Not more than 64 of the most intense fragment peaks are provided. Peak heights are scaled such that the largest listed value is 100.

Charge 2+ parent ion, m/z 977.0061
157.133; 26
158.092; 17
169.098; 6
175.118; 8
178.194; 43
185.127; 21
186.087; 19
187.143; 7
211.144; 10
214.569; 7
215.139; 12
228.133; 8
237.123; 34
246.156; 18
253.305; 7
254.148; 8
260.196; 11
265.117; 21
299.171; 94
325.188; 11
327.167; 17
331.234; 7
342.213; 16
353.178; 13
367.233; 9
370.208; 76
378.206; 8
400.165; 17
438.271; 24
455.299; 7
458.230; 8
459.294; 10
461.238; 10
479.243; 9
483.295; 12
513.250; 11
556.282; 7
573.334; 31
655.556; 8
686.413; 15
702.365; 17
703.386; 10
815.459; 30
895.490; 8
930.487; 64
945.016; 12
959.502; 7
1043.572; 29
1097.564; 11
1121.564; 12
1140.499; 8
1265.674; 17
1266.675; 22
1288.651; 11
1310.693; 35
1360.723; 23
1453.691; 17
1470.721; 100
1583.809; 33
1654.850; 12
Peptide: ALNALC[+57.0215]D[-18.0106]GLIDELNQALK (0.85)
Error: -3.1 ppm
Backbone bonds with an ion: 13 of 17
From protein: Enoyl-CoA hydratase, mitochondrial (ECHS1, P30084)
Protein positions: 57-74
Taxon: Homo sapiens
Neutral mass: 1951.998 Da
Fragment annotation:
157.133  a2
158.092  internal-NA-CO
185.127  b2
186.087  internal-NA
228.133  internal-LN
260.196  y2
299.171  b3
331.234  y3
342.213  a4
353.178  b4-NH3
370.208  b4
455.299  a5
459.294  y4
483.295  b5
573.334  y5
686.413  y6
815.459  y7
930.487  y8
1043.572  y9
1310.693  y12
1453.691  y13-NH3
1470.721  y13
1583.809  y14
1654.850  y15

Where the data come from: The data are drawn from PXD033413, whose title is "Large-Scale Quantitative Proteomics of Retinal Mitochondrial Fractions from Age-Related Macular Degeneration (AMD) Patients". Organism: Homo sapiens. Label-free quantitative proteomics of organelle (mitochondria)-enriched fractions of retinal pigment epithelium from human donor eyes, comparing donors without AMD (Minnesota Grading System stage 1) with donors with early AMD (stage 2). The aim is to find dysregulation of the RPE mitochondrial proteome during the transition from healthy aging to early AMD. Protease for the digest: trypsin. The data come from Orbitrap Fusion Lumos.